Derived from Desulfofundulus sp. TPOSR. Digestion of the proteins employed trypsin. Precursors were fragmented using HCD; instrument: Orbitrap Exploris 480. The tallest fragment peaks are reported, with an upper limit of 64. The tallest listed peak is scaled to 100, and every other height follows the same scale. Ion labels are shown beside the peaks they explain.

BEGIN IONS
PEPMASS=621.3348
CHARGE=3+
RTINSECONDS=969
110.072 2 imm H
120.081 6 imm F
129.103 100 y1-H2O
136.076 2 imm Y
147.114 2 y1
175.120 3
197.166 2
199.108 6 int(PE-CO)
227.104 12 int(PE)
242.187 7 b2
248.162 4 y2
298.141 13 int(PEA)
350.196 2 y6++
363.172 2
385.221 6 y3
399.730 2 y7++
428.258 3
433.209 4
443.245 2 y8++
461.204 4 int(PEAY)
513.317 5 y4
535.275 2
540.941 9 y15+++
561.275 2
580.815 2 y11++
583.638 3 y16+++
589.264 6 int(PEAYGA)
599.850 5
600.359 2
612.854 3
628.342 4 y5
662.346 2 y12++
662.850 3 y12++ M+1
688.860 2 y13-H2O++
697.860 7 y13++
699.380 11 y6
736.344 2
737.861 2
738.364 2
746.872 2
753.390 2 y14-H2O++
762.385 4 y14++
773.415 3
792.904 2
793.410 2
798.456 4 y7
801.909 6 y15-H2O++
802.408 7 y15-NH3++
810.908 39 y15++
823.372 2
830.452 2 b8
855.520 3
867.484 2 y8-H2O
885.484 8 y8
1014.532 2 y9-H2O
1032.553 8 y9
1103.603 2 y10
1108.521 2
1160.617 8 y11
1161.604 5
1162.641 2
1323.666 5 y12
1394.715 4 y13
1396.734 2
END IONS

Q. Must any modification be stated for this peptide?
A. None.

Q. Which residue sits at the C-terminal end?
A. Lysine, written K.

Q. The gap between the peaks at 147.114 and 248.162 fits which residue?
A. Gap 101.048: threonine (T), residue mass 101.048.

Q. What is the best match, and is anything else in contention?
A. IKPEAYGAFSVADKHTK
How sure: 0.99
Could also be: n/a